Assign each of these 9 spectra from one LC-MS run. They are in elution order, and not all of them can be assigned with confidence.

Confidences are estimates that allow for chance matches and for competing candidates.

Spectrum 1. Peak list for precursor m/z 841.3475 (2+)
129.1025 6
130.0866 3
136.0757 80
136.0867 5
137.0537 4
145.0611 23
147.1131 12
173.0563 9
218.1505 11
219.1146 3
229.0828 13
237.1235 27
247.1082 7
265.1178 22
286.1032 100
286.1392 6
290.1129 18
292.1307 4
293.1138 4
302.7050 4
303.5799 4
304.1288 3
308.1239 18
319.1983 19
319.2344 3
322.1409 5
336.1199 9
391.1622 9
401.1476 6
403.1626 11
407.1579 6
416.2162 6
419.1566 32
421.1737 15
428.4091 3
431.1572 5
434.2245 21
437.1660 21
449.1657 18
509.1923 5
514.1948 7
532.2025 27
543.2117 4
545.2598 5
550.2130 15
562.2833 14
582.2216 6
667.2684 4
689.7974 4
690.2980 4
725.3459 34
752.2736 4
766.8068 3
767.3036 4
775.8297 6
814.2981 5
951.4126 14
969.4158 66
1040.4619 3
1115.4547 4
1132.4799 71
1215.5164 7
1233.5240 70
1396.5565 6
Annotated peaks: y_1 +K 147.1131, y_2 +A 218.1505, y_3 +T 319.1983, y_4 +D 434.2245, y_5 +Q 562.2833, y_6 +Y 725.3459, y_8 +ED 969.4158, y_9 +Y 1132.4799, y_10 +T 1233.5240, b_4 449.1657, b_5 +T 550.2130, y_1-H2O 129.1025, y_1-NH3 130.0866, y_4-H2O 416.2162, y_5-NH3 545.2598, y_8-H2O 951.4126, y_9-NH3 1115.4547, y_10-H2O 1215.5164, b_4-H2O 431.1572, b_5-H2O 532.2025, a_4 421.1737, int. N[Deamidated]G-CO 145.0611, int. N[Deamidated]G 173.0563, int. TY-CO 237.1235, int. TY-H2O 247.1082, int. TY 265.1178, int. YQ 292.1307, int. YE 293.1138, int. DYQ 407.1579, imm Y 136.0757
Possible sequences:
1) EN[Deamidated]GFTYEDYQDTAK (probable, 90%)
Elemental formula: C73H100N16O30 | Measured neutral mass: 1680.680 Da

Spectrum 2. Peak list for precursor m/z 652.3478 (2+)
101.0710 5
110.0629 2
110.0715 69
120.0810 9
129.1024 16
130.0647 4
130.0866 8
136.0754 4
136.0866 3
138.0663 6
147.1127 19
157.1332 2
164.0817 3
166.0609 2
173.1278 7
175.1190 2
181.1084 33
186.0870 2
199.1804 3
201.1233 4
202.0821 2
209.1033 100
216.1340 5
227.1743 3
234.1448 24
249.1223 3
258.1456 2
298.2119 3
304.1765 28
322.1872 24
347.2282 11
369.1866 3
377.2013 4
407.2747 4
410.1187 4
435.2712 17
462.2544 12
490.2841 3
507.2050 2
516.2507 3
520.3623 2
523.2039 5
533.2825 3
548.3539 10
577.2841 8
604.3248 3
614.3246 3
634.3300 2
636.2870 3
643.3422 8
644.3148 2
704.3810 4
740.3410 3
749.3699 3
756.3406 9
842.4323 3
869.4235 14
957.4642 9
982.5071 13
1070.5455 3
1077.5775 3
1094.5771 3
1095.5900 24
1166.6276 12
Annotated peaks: no assignments
Possible sequences: unassigned
Measured neutral mass: 1302.681 Da

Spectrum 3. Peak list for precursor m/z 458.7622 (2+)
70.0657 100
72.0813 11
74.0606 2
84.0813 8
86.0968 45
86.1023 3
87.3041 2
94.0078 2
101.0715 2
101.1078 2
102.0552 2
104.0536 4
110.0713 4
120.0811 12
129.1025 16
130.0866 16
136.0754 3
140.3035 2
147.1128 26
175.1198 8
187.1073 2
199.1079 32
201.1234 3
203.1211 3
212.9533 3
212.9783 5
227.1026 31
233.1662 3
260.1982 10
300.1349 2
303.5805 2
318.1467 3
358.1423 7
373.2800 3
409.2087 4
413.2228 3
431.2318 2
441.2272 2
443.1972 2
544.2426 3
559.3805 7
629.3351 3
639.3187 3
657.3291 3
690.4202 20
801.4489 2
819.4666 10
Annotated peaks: y_1 +K 147.1128, y_2 +L 260.1982, y_3 +L 373.2800, y_5 +VS 559.3805, y_6 +M 690.4202, y_7 +E 819.4666, b_2 +PE 227.1026, b_3 +M 358.1423, b_5 +VS 544.2426, b_6 +L 657.3291, y_1-H2O 129.1025, y_1-NH3 130.0866, y_7-H2O 801.4489, b_6-H2O 639.3187, a_2 199.1079, a_6 629.3351, int. VS 187.1073, int. SL 201.1234, int. MVS-H2O 300.1349, int. MVS 318.1467, int. MVSL 431.2318, imm P 70.0657, imm V 72.0813, imm K-NH3 84.0813, imm L/I 86.0968, imm K 101.1078, imm E 102.0552, imm M 104.0536
Possible sequences:
1) PEMVSLLK (secure, 99%)
Elemental formula: C41H73N9O12S | Measured neutral mass: 915.510 Da

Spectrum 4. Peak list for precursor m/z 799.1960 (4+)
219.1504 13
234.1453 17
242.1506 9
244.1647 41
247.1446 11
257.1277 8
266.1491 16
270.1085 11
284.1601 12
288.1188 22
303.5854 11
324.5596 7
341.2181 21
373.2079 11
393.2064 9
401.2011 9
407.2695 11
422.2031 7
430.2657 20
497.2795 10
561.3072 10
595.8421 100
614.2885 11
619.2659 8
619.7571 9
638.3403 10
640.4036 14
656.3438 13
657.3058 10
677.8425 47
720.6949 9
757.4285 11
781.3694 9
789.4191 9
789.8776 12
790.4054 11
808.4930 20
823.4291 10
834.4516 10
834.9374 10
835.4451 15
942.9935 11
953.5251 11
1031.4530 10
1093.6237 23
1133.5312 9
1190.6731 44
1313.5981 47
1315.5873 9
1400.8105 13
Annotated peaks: y_2 +SK 234.1453, y_4 +PV 430.2657, y_6 +PI 640.4036, y_8 +PA 808.4930, y_11 +PST 1093.6237, y_12 +P 1190.6731, y_12++ 595.8421, y_14 +PL 1400.8105, b_3 +ATD 288.1188, b_4 +I 401.2011, b_3-H2O 270.1085, a_4 373.2079, int. PAP 266.1491, int. PVS 284.1601
Possible sequences:
1) ATDIPSAPSPPPTPAPVPVPLPPSTPAPIPVSK picked at isotope +1 (probable, 90%)
Elemental formula: C149H238N34O43 | Measured neutral mass: 3192.755 Da (M+1 peak)

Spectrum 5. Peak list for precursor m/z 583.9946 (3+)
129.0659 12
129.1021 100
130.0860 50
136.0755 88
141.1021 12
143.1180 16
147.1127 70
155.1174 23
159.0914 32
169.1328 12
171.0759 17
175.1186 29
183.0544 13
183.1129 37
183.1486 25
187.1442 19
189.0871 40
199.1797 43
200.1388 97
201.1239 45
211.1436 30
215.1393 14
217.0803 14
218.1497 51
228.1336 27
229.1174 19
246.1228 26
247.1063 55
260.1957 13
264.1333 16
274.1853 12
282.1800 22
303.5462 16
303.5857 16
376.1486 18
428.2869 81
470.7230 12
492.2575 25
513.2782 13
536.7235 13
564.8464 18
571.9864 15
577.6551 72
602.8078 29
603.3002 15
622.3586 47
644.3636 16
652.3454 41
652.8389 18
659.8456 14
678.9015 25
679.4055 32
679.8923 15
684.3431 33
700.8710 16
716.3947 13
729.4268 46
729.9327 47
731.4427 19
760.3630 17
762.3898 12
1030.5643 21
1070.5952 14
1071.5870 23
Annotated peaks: y_1 +K 147.1127, y_2 +A 218.1497, y_4 +PL 428.2869, y_7 +FGV 731.4427, y_10++ +RIQ 564.8464, y_11++ +D 622.3586, y_12++ +L 678.9015, y_13++ +T 729.4268, y_1-H2O 129.1021, y_1-NH3 130.0860, y_2-H2O 200.1388, y_2-NH3 201.1239, b_3-NH3 376.1486, b_6-NH3 760.3630, b_10-H2O++ 602.8078, b_10-NH3++ 603.3002, b_11-H2O++ 652.3454, b_11-NH3++ 652.8389, b_12-H2O++ 700.8710, a_2 264.1333, precursor-H2O+++ 577.6551, int. PL-CO 183.1486, int. TL-CO 187.1442, int. PL 211.1436, int. TL 215.1393, int. LD 229.1174, int. PLA 282.1800, int. DRIQ 513.2782, imm Y 136.0755, y_12++ 13C 679.4055, y_13++ 13C 729.9327
Possible sequences:
1) QYTLDRIQFGVPLAK picked at isotope +1 (secure, 98%)
Elemental formula: C81H129N21O22 | Measured neutral mass: 1748.962 Da (M+1 peak)

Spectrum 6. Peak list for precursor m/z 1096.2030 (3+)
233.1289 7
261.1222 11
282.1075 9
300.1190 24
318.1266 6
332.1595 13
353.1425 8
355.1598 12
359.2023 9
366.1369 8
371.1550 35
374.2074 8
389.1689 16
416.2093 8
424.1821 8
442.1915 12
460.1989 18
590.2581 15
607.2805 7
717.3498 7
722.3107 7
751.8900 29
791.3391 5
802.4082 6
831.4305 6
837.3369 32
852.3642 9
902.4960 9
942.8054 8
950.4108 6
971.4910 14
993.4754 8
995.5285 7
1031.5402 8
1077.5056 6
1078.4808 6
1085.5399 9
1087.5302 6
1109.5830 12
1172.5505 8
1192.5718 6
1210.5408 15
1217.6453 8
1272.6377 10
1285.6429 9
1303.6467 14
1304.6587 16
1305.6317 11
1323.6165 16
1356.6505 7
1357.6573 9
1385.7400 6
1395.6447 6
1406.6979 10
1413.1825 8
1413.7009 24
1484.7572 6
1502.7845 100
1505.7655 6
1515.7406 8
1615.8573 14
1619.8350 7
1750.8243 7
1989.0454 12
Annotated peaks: y_8 902.4960, y_9 +E 1031.5402, y_11 +SV 1217.6453, y_12 +S 1304.6587, y_14 +PT 1502.7845, y_14++ 751.8900, y_15 +I 1615.8573, y_18 +PYL 1989.0454, y_25++ 1413.1825, b_3 +DTT 318.1266, b_4 +A 389.1689, b_5 +A 460.1989, b_8 +PYA 791.3391, y_14-H2O 1484.7572, b_3-H2O 300.1190, b_4-H2O 371.1550, b_5-H2O 442.1915, int. PY 261.1222, int. APY 332.1595, int. PYAFQ 607.2805, int. PYAFQD 722.3107
Possible sequences:
1) DTTAAPYAFQDDPYLIPTSSVESHSFLLAK picked at isotope +2 (favoured, 75%)
2) DTTAAPYAFQ[Deamidated]DDPYLIPTSSVESHSFLLAK picked at isotope +1 (outside chance, 10%)
Measured neutral mass: 3285.587 Da (M+2 peak)

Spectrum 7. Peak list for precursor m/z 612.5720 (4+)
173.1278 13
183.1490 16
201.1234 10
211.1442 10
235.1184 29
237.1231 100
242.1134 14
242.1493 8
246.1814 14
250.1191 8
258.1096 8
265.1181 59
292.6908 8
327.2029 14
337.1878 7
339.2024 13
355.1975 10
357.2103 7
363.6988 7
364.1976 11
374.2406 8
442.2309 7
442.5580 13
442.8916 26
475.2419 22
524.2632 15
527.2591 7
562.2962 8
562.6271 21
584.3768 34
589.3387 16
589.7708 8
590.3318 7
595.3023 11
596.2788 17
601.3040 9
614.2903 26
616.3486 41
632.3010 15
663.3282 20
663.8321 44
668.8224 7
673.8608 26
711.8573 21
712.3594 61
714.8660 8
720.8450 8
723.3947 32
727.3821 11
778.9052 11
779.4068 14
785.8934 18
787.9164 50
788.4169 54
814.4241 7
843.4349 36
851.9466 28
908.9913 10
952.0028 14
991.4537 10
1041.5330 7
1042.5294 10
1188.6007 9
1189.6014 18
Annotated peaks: y_2 +VK 246.1814, y_3 +Q 374.2406, y_5 +PL 584.3768, y_5++ 292.6908, y_10++ 616.3486, y_11++ +D 673.8608, y_12++ +V 723.3947, y_13++ +E 787.9164, y_14++ +Q 851.9466, y_16++ +SL 952.0028, b_6 632.3010, y_3-NH3 357.2103, y_13-H2O++ 778.9052, y_13-NH3++ 779.4068, y_14-NH3++ 843.4349, b_5-H2O 527.2591, b_6-H2O 614.2903, b_7-H2O 727.3821, a_2 250.1191, int. SGP 242.1134, int. PLQ 339.2024, int. SGPL 355.1975, y_13++ 13C 788.4169
Possible sequences:
1) W[Trp->Kynurenin]SGPLSLQEVDERPQHPLQVK (probable, 85%)
Elemental formula: C108H171N31O34 | Measured neutral mass: 2446.259 Da

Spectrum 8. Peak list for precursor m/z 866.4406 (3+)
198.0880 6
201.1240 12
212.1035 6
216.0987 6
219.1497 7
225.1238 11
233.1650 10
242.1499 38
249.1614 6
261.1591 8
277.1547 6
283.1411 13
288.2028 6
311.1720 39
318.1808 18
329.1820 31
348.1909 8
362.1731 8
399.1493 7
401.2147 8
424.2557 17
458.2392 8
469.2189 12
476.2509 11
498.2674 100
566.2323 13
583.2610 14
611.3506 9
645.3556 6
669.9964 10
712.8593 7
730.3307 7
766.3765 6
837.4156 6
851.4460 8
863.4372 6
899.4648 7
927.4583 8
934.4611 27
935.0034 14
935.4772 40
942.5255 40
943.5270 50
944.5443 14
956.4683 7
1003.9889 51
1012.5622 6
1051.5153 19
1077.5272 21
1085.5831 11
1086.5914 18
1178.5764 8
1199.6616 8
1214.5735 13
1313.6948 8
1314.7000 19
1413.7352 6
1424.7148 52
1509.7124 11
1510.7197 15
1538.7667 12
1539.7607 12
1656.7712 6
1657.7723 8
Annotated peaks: y_3 +PER 401.2147, y_4 +P 498.2674, y_5 +L 611.3506, y_9 1051.5153, y_10 +Y 1214.5735, y_12 +PL 1424.7148, y_12++ 712.8593, y_13 +N 1538.7667, y_18++ 1003.9889, y_19++ +F 1077.5272, b_2 +IQ 242.1499, b_3 +S 329.1820, b_2-NH3 225.1238, b_3-H2O 311.1720, b_4-H2O 424.2557, int. QS-H2O 198.0880, int. SI 201.1240, int. NP 212.1035, int. QS 216.0987, int. IF-CO 233.1650, int. LY-CO 249.1614, int. IF 261.1591, int. LY 277.1547, int. PGGA 283.1411, int. SIF 348.1909, int. AWNP 469.2189, int. QSIF 476.2509, int. PGGAWN 583.2610, y_13 13C 1539.7607
Possible sequences:
1) IQSIFPGGAWNPLYDTSHLPPER picked at isotope +2 (secure, 99%)
Elemental formula: C120H175N31O34 | Measured neutral mass: 2596.300 Da (M+2 peak)

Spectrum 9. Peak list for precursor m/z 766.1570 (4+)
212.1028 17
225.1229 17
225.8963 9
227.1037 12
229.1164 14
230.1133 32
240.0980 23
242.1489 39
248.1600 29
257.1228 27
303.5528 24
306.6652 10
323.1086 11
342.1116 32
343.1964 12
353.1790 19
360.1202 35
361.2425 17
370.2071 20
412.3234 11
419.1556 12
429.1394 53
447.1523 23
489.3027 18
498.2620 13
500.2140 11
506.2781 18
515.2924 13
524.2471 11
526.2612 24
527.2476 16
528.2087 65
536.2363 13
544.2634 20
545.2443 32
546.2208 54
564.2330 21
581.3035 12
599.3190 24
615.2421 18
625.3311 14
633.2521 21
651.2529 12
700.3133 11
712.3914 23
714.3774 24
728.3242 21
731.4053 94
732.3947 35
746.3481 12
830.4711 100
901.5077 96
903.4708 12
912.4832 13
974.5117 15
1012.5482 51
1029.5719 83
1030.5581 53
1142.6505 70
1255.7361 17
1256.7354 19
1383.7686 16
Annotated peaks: y_2 +TK 248.1600, y_3 +L 361.2425, y_4 +Q 489.3027, y_6 +NQ 731.4053, y_7 +V 830.4711, y_8 +A 901.5077, y_9 +Q 1029.5719, y_9++ 515.2924, y_10 +L 1142.6505, y_11 +L 1255.7361, b_5 564.2330, y_6-NH3 714.3774, y_9-NH3 1012.5482, y_9-H2O++ 506.2781, b_3-H2O 360.1202, b_4-H2O 447.1523, b_5-H2O 546.2208, b_6-H2O 633.2521, a_5 536.2363, int. QT-H2O 212.1028, int. QT 230.1133, int. QL 242.1489, int. QQ 257.1228, int. TQL 343.1964, int. QLQ 370.2071, y_11 13C 1256.7354
Possible sequences:
1) ETM[Oxidation]SVSLNQTVTQLQQLLQAVNQQLTK picked at isotope +2 (favoured, 80%)
Measured neutral mass: 3060.599 Da (M+2 peak)

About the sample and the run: The sample is from Bos taurus. Sample details: strain: German Holstein; material: kidney cortex and medulla; medium: total mixed ration, 15% crude protein. Enzyme: trypsin. Which instrument? Q Exactive HF.